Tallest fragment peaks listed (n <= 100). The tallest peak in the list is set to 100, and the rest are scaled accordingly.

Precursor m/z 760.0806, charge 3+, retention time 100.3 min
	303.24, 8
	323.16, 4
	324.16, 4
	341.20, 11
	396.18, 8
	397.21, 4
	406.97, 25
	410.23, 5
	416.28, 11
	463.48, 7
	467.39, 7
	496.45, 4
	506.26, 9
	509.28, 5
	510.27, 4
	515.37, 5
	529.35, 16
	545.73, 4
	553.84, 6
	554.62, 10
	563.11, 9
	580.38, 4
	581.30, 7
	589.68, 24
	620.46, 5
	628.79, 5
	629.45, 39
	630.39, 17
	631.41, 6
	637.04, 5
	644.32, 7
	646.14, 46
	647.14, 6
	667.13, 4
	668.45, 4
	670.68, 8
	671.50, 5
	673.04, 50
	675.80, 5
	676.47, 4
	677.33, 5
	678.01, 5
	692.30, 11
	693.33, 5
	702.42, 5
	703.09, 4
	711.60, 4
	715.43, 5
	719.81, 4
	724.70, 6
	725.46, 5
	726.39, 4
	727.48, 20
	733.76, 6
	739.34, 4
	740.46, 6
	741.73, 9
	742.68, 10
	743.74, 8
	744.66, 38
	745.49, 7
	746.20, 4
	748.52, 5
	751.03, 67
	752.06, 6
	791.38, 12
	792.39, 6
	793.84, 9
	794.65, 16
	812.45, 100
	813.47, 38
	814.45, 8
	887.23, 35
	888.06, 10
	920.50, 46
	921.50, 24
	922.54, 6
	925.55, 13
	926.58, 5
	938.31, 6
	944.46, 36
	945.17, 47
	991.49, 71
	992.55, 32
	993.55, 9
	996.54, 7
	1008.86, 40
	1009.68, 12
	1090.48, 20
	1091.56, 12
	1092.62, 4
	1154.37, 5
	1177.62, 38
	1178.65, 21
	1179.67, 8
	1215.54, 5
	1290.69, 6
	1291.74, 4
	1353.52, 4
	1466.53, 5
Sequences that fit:
- VYKDWVFTDQALPADLIKR: confident
Modifications: none | Molecular formula: C107H164N26O29 | Monoisotopic mass: 2277.2158 Da | Share of listed intensity explained: 46% | Taxon: Pisum sativum
Peaks accounted for: {"y2": 303.24, "y3": 416.28, "y4": 529.35, "y5": 644.32, "y6": 715.43, "y7": 812.45, "y7++": 406.97, "y8": 925.55, "y9": 996.54, "y10++": 563.11, "y11++": 620.46, "y12++": 670.68, "y13++": 744.66, "y14++": 793.84, "y15++": 887.23, "y16++": 944.46, "y17++": 1008.86, "y17+++": 673.04, "y18++": 1090.48, "y18+++": 727.48, "b4": 506.26, "b5": 692.30, "b6": 791.38, "b6++": 396.18, "b7": 938.31, "b11": 1353.52, "b11++": 677.33, "b7-H2O": 920.50, "b5 iso1": 693.33, "b6 iso1": 792.39, "y7 iso1": 813.47, "b7-H2O iso1": 921.50, "y8 iso1": 926.58}

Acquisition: Organism(s): Lathyrus oleraceus. Sample details: strain: k-8274 (cv. Vendevil, highly responsive); material: root; treatment: Rhizobium leguminosarum bv. viciae RCAM 1026 + arbuscular mycorrhizal fungi; time: 4 weeks growth; medium: non-sterile soil. The peptides result from digestion with trypsin. The peptide ions were fragmented by CID; the mass spectrometer was LTQ Orbitrap. Fragment masses are of low resolution, good to about 0.5 m/z.